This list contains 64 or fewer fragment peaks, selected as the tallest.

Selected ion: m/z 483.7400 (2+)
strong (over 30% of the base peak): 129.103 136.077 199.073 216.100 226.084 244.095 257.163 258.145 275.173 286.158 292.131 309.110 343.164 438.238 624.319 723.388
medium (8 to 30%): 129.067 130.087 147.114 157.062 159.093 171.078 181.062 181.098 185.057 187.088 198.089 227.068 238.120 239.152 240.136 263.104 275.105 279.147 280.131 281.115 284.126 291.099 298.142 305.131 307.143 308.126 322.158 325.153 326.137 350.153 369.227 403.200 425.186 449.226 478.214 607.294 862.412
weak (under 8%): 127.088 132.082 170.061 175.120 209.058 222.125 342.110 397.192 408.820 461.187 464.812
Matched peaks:
- y1+ +K, 147.11
- y2+ +Q, 275.17
- y3+ +Y, 438.24
- y4+ +W, 624.32
- y5+ +V, 723.39
- b2+ +NE, 244.10
- b3+ +V, 343.16
- y1-H2O+, 129.10
- y1-NH3+, 130.09
- y2-H2O+, 257.16
- y2-NH3+, 258.15
- y4-NH3+, 607.29
- b2-H2O+, 226.08
- b2-NH3+, 227.07
- b3-H2O+, 325.15
- b3-NH3+, 326.14
- a2+, 216.10
- internal-VW, 286.16
- internal-YQ, 292.13
- internal-WY-CO, 322.16
- internal-WY, 350.15
- internal-WYQ, 478.21
- imm Y, 136.08
- imm W, 159.09
Candidates, best first:
1. NEVWYQK - very high, 99%
Modified residues: none
Elemental formula: C45H63N11O13
Calculated monoisotopic mass: 965.4607 Da
Mass error: +4.9 ppm
Share of listed intensity explained: 65%
Species: Homo sapiens
Observed mass: 965.465 Da
Order taken from the database: N1-E2

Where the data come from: Species sampled: Homo sapiens. The proteins were cleaved with trypsin. Fragmentation by HCD.